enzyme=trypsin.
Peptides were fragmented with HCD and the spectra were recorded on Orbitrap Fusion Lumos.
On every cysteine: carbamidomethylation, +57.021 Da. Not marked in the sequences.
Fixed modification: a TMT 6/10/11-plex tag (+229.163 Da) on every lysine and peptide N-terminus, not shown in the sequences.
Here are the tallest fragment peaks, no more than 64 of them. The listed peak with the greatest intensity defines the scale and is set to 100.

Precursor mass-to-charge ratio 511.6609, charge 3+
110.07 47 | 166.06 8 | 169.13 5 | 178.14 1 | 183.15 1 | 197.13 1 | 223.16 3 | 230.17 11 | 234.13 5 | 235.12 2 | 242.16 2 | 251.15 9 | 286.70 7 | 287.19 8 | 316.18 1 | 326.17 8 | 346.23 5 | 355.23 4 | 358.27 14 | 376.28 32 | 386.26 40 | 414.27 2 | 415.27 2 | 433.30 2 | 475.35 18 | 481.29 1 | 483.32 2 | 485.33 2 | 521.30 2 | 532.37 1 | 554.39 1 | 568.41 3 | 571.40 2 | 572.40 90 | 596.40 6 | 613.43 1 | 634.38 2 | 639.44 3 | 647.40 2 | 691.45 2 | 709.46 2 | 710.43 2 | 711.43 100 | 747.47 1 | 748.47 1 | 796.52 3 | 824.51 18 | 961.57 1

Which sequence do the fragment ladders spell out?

The neutral mass of the precursor (m/z 511.6609, 3+) is 1531.961 Da.

y series (read from the C-terminus; start 19.018, water plus a proton):
y1 376.28: +357.26 = K(+229.16)
y2 475.35: +99.07 = V
y3 572.40: +97.05 = P
y4 709.46: +137.06 = H
From the last y ion to the intact peptide (MH+): 823.51 = a gap, not read here

Reading from the N-terminal end, the b series starts at a proton (1.007):
b1 287.19: +286.18 = G with the terminal +229.16
b2 386.26: +99.07 = V
b3 483.32: +97.06 = P
b4 596.40: +113.08 = L/I
b5 711.43: +115.03 = D
b6 824.51: +113.08 = L/I
b7 961.57: +137.06 = H
Interval from the last b ion to the full peptide (MH+ less H2O): 553.39 = a gap, not read here

Spectrum assigned to GVPIDIHPVK (calc. 1531.949 Da). The mass differences alone cannot distinguish L from I.

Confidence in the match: confident
Ions assigned: {"376.28": "y1", "475.35": "y2", "572.40": "y3", "286.70": "y3^2", "709.46": "y4", "355.23": "y4^2", "287.19": "b1", "386.26": "b2", "483.32": "b3", "596.40": "b4", "711.43": "b5", "824.51": "b6", "961.57": "b7", "481.29": "b7^2", "554.39": "y3-H2O", "691.45": "y4-H2O", "358.27": "a2", "568.41": "a4", "796.52": "a6", "169.13": "int VP-CO", "197.13": "int VP", "223.16": "int IH-CO", "235.12": "int HP", "251.15": "int IH", "326.17": "int PID", "110.07": "imm(H)", "230.17": "whole tag"}